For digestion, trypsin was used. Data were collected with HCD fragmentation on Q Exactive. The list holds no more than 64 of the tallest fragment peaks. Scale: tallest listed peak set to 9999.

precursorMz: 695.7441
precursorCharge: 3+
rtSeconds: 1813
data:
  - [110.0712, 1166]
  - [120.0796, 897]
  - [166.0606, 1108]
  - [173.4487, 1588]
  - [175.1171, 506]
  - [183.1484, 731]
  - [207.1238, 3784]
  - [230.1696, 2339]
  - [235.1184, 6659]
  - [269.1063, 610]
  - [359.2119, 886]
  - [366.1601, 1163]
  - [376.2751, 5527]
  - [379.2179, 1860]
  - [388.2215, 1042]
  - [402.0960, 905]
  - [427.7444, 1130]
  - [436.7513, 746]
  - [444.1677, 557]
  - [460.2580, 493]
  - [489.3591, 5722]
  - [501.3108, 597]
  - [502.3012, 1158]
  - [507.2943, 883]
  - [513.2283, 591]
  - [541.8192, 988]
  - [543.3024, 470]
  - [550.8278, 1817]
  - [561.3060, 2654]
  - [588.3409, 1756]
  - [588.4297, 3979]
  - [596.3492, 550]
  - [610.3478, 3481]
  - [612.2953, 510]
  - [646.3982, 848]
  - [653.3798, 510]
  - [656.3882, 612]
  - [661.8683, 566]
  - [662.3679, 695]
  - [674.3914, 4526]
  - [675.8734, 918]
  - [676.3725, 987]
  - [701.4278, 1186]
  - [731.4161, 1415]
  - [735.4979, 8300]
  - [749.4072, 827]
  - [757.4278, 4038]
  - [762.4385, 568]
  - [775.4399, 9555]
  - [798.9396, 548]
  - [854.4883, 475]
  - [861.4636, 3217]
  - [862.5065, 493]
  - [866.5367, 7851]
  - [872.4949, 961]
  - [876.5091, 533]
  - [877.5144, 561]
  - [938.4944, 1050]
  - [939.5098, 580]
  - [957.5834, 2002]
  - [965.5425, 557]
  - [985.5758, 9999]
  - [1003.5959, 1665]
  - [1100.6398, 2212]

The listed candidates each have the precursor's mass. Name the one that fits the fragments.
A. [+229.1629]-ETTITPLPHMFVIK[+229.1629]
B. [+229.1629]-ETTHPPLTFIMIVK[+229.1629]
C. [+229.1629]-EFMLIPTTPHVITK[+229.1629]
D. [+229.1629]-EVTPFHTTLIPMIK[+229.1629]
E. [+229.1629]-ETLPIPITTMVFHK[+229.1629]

A, peptide [+229.1629]-ETTITPLPHMFVIK[+229.1629].

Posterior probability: 99%
Assignments: 985.5758 is b7; 775.4399 is b5; 735.4979 is y4; 866.5367 is y5; 235.1184 is int. PH; 489.3591 is y2; 376.2751 is y1; 674.3914 is b4; 757.4278 is b5-H2O; 588.4297 is y3; 207.1238 is int. PH-CO; 610.3478 is b9++; 561.3060 is b3; 230.1696 is cleaved tag; 1100.6398 is y7; 957.5834 is a7; 550.8278 is y7++; 1003.5959 is y6; 110.0712 is imm H; 366.1601 is int. PHM; 502.3012 is y6++; 676.3725 is b10++ isotope; 872.4949 is b6; 675.8734 is b10++; 120.0796 is imm F; 359.2119 is b1; 646.3982 is a4; 749.4072 is b11++; 656.3882 is b4-H2O; 269.1063 is int. HM; 513.2283 is int. PHMF; 798.9396 is b12++; 612.2953 is int. PHMFV; 460.2580 is b2; 854.4883 is b6-H2O; 543.3024 is b3-H2O